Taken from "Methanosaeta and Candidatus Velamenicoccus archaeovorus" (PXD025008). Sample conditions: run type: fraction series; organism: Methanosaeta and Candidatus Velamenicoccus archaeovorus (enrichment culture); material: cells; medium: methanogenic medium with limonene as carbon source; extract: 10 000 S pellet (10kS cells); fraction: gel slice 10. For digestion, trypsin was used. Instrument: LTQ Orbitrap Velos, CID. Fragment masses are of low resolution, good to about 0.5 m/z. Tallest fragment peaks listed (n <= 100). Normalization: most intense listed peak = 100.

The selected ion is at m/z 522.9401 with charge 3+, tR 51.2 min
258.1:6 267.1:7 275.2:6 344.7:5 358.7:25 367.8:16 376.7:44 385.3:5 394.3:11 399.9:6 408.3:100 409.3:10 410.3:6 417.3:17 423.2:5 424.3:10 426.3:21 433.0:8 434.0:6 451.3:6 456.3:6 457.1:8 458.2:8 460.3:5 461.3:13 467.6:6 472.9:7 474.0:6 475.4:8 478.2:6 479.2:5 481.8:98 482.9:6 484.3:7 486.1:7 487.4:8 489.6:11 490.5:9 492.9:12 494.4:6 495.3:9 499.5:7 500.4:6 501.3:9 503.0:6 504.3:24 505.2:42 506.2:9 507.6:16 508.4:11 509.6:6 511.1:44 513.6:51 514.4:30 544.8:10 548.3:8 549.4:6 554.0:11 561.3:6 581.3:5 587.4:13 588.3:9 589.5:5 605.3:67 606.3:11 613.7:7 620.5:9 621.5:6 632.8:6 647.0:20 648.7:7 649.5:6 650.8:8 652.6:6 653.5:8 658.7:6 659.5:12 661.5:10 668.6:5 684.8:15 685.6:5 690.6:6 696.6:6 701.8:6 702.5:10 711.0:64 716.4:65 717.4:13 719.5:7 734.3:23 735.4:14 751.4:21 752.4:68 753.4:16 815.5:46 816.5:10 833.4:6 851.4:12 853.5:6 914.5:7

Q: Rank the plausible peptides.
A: ARPVYEVFSGWQK - 99%

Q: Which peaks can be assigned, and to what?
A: 408.3 b7++; 481.8 b8++; 752.4 y6; 605.3 y5; 716.4 b6; 711.0 b12++; 815.5 b7; 376.7 y6++; 358.7 b6++; 426.3 y7++; 647.0 b11++; 753.4 y6 M+1; 717.4 b6 M+1; 461.3 y3; 587.4 b5; 851.4 y7; 606.3 y5 M+1; 554.0 b10++; 424.3 b4; 816.5 b7 M+1; 501.3 y4-NH3; 275.2 y2

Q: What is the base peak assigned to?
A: At m/z 408.3: b7++, corresponding to the first 7 residues (ARPVYEV), charge 2+.